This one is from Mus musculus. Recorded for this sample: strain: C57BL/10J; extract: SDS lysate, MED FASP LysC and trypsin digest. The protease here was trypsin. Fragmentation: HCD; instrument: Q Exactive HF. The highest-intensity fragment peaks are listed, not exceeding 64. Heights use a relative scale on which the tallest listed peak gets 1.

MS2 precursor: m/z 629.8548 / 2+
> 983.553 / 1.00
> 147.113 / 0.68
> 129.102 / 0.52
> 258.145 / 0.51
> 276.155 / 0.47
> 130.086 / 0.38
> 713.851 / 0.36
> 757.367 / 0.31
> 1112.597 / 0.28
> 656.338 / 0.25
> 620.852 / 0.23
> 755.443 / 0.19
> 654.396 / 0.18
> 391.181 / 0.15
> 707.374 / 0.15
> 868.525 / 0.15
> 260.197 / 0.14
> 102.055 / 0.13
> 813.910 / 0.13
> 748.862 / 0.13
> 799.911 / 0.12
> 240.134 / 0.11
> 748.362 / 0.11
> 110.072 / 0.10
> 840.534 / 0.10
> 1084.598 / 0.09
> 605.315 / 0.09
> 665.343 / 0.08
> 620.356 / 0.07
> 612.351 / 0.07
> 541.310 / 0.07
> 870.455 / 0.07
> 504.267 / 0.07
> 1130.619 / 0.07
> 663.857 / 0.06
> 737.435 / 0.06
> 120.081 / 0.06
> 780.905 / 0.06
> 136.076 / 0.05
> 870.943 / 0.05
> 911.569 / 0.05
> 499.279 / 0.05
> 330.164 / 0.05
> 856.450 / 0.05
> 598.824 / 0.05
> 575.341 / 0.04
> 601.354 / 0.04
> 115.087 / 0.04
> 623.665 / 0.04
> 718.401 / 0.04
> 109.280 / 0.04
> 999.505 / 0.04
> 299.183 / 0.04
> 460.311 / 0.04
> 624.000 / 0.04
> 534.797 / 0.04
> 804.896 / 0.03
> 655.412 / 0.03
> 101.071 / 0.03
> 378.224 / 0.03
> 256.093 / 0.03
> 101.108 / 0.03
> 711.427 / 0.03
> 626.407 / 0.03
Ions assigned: 147.113 [y1], 276.155 [y2], 391.181 [y3], 504.267 [y4], 605.315 [y5], 718.401 [y6], 299.183 [b3], 541.310 [b5], 654.396 [b6], 755.443 [b7], 378.224 [b7²⁺], 868.525 [b8], 983.553 [b9], 1112.597 [b10], 129.102 [y1-H2O], 130.086 [y1-NH3], 258.145 [y2-H2O], 737.435 [b7-H2O], 115.087 [a2], 840.534 [a8], 1084.598 [a10], 620.852 [prec-H2O²⁺], 330.164 [internal TLD], 101.108 [imm K], 102.055 [imm E]
Top hit: AARELLTLDEK (confident)
PTMs: none | Cleavages seen: 7 of 10 | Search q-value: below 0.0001 | Organism: Mus musculus